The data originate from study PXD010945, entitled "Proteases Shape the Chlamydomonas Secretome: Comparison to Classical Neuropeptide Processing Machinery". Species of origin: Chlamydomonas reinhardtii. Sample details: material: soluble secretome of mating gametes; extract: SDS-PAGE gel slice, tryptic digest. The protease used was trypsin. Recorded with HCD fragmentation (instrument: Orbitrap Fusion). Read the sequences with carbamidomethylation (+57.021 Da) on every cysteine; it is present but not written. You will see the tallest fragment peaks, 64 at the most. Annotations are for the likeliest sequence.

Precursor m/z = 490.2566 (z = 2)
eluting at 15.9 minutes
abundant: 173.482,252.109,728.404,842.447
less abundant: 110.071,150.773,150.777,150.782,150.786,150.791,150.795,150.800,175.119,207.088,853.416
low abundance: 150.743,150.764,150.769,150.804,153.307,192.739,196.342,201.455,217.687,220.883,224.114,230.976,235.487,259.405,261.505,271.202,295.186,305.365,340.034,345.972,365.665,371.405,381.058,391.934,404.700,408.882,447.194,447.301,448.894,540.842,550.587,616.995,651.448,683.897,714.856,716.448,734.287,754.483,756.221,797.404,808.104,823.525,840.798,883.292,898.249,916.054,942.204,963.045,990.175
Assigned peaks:
m/z 175.119: y1 +R
m/z 728.404: y6
m/z 842.447: y7 +N
m/z 252.109: b2 +HN
m/z 224.114: a2
m/z 110.071: immonium H
Plausible peptides:
  HNPTQLNR 0.90
Precursor mass error: -0.9 ppm
Observed mass: 978.499 Da
Order taken from the database: P3-N7